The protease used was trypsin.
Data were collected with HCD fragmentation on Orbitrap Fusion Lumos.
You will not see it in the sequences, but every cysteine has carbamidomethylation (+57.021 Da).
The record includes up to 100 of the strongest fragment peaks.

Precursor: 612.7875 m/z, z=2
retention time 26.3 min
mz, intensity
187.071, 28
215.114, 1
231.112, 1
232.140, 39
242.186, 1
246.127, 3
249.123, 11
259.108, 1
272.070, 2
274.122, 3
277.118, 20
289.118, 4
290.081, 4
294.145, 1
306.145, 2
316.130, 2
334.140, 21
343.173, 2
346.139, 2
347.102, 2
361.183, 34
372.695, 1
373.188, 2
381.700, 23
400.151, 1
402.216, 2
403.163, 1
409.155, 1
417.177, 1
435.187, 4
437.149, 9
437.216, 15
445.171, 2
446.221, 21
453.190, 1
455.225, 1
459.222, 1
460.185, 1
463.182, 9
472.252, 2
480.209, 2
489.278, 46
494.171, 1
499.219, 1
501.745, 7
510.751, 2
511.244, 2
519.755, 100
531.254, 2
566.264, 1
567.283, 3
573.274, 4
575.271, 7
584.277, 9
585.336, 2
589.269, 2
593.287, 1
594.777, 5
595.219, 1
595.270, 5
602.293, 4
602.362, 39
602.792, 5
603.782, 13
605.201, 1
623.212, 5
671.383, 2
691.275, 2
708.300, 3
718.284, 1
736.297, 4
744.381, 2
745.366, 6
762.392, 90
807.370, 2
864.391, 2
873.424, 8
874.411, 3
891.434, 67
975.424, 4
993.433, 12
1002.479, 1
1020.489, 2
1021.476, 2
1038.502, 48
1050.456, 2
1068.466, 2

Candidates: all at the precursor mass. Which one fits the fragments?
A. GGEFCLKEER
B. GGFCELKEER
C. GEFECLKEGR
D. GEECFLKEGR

C

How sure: 0.99
Peak identities: b2 187.07, y2-NH3 215.11, y2 232.14, internal LK 242.19, internal CL-CO 246.13, internal EF-CO 249.12, internal EF-H2O 259.11, internal EC-H2O 272.07, internal CL 274.12, internal EF 277.12, internal EC 290.08, a3 306.15, b3-H2O 316.13, b3 334.14, y3-H2O 343.17, y3 361.18, y6-H2O++ 372.70, y6-NH3++ 373.19, y6++ 381.70, internal CLK 402.22, internal ECL 403.16, a4 435.19, internal FEC 437.15, y7-H2O++ 437.22, b4-H2O 445.17, y7++ 446.22, b4 463.18, y4-NH3 472.25, y4 489.28, y8-H2O++ 510.75, y8-NH3++ 511.24, y8++ 519.76, y9-H2O++ 575.27, y9++ 584.28, y5-NH3 585.34, a5 595.22, y5 602.36, precursor-H2O++ 603.78, b5-H2O 605.20, b5 623.21, a6 708.30, b6-H2O 718.28, b6 736.30, y6-H2O 744.38, y6-NH3 745.37, y6 762.39, b7 864.39, y7-H2O 873.42, y7-NH3 874.41, y7 891.43, b8-H2O 975.42, b8 993.43, y8-H2O 1020.49, y8-NH3 1021.48, y8 1038.50, b9 1050.46